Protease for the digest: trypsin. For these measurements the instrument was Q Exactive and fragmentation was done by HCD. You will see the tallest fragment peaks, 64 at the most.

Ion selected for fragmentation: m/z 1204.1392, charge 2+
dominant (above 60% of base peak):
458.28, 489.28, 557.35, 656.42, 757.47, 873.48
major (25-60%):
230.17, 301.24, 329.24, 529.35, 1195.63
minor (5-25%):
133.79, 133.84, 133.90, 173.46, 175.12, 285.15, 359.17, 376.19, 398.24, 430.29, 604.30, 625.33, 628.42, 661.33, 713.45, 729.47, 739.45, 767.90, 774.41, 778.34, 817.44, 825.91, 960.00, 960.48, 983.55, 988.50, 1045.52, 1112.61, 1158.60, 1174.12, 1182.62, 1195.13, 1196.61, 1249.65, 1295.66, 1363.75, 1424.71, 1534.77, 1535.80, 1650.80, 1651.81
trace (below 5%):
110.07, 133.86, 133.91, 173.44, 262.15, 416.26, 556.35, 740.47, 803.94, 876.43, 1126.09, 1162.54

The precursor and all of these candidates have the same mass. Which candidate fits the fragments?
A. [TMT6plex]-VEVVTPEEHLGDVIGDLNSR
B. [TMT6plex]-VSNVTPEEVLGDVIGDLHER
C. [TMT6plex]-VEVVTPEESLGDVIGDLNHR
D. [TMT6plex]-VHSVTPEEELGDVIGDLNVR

Option A: [TMT6plex]-VEVVTPEEHLGDVIGDLNSR. Count of matched b and y ions: 28 for A, 2 for B, 13 for C and 2 for D.

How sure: 99%
Ions assigned:
  110.07 Imm-H
  175.12 y1
  230.17 tag ion
  262.15 y2
  301.24 a1
  329.24 b1
  359.17 y3-NH3
  376.19 y3
  430.29 a2
  458.28 b2
  489.28 y4
  529.35 a3
  557.35 b3
  604.30 y5
  628.42 a4
  656.42 b4
  661.33 y6
  729.47 a5
  739.45 b5-H2O
  757.47 b5
  767.90 b12^2
  774.41 y7
  817.44 b13^2
  825.91 y15^2
  873.48 y8
  876.43 y16^2
  960.00 b16^2
  983.55 b7
  988.50 y9
  1045.52 y10
  1112.61 b8
  1158.60 y11
  1195.13 parent-H2O^2
  1195.63 parent-NH3^2
  1249.65 b9
  1295.66 y12
  1424.71 y13
  1534.77 b12
  1650.80 y15
  1651.81 y15 13C